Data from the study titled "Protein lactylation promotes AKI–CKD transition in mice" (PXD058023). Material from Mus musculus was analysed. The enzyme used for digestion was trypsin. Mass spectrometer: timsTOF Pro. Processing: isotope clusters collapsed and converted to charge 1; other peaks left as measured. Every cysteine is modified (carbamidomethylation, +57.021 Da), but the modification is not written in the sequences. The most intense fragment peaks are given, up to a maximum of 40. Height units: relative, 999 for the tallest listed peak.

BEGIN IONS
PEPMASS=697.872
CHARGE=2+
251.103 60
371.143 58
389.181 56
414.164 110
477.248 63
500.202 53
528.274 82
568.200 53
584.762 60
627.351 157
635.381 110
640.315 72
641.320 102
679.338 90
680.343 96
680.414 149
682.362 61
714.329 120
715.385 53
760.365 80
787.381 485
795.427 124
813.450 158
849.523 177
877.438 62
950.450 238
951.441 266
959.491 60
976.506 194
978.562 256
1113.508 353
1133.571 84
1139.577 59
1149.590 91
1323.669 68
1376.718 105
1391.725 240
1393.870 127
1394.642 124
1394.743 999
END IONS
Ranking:
* ADMVEK(+86.04)ALLYR | 40%
Ion assignments:
  635.38 y5
  760.37 b6
  849.52 y6
  978.56 y7
  1394.74 prec